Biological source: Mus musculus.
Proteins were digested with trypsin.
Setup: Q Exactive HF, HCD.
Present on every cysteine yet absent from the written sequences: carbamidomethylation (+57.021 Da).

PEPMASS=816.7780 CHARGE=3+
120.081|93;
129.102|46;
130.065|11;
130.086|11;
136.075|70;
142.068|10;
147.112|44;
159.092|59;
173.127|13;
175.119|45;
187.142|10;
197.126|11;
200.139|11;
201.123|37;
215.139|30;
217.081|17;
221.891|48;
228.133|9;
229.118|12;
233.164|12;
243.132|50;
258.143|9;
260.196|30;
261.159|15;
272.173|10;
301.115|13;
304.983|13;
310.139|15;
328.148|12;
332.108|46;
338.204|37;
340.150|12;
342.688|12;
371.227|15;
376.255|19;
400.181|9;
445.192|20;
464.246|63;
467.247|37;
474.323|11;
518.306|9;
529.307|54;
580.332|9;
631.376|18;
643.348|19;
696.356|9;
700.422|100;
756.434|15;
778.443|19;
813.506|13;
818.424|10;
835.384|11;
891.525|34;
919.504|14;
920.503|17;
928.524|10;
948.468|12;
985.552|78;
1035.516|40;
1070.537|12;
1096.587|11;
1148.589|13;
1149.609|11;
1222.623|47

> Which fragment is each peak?
120.081 = imm. F | 129.102 = y_1-H2O | 130.086 = y_1-NH3 | 147.112 = y_1 | 187.142 = y_3++ | 260.196 = y_2 | 310.139 = internal PET-H2O | 328.148 = internal PET | 332.108 = internal SED | 371.227 = b_3 | 445.192 = internal LSED | 474.323 = y_4 | 631.376 = b_5 | 700.422 = y_6 | 778.443 = b_6 | 813.506 = y_7 | 818.424 = b_14++ | 891.525 = b_7 | 928.524 = y_8 | 985.552 = y_9 | 1096.587 = y_10-NH3 | 1222.623 = b_10

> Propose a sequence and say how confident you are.
KLEFLFLSEDLQGDIPETILK
Certainty: confident, 99%

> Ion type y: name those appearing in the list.
y1, y2, y3, y4, y6, y7, y8 and y9.